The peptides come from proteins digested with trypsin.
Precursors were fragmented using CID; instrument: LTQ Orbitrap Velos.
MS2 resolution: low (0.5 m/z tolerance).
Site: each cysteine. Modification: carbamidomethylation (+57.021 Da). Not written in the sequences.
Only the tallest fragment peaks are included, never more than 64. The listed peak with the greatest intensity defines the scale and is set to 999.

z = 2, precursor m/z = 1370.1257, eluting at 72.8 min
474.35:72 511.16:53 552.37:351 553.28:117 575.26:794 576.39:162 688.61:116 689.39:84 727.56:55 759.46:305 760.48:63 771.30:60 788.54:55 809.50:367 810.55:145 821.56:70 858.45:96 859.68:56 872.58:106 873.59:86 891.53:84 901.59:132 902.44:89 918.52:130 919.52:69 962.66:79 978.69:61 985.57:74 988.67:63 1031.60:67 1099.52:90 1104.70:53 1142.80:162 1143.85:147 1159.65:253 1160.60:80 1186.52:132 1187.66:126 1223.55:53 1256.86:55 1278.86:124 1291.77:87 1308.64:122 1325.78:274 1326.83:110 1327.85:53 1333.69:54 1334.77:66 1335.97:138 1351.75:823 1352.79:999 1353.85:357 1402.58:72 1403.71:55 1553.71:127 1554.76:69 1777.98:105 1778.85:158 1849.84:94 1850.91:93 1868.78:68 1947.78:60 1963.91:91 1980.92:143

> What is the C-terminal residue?
Arginine [R].

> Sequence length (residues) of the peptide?
Residue count: 25.

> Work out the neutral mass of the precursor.
The value is 2738.237 Da, the product of (m/z − 1.00728) and 2.

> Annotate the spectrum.
575.26 → y5
688.61 → y6 +I
759.46 → y7 +A
872.58 → y8 +L
985.57 → y9 +L
1099.52 → y10 +N
1186.52 → y11 +S
1402.58 → y13 +TD
1777.98 → y16 +TCN
891.53 → b8
962.66 → b9 +A
1223.55 → b11 +TC
1553.71 → b14 +NTD
1980.92 → b18
1849.84 → b17-H2O
1963.91 → b18-NH3
576.39 → y5 iso1
760.48 → y7 iso1
1403.71 → y13 iso1
1554.76 → b14 iso1
1850.91 → b17-H2O iso1

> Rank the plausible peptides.
PSSFESQQATCNTDSNLLAIPESSR
Confidence in the match: almost certain